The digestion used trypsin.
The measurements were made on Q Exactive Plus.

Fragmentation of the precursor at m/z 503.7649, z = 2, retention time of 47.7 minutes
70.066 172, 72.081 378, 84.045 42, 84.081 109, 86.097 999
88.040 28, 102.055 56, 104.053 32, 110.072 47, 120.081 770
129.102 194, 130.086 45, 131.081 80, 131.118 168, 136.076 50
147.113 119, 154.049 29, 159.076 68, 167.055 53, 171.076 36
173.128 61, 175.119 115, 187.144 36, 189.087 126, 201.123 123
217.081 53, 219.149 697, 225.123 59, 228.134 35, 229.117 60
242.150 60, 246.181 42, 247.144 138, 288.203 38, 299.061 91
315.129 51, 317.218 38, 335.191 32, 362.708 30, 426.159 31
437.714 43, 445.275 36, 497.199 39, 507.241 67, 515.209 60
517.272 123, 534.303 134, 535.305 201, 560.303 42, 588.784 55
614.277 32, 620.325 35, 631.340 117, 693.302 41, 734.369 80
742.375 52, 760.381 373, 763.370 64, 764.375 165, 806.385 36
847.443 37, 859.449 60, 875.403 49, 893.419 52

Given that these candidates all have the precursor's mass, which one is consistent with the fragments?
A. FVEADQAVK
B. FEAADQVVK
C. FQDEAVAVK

A
Number of matched b and y ions: 9 for A, 3 for B and 4 for C.

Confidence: very strong
Explained peaks:
147.113 → y1
246.181 → y2
317.218 → y3
445.275 → y4
560.303 → y5
631.340 → y6
760.381 → y7
859.449 → y8
247.144 → b2
129.102 → y1-H2O
130.086 → y1-NH3
742.375 → y7-H2O
219.149 → a2
315.129 → internal-ADQ
72.081 → imm V
84.045 → imm E-H2O
84.081 → imm K-NH3
88.040 → imm D
102.055 → imm E
120.081 → imm F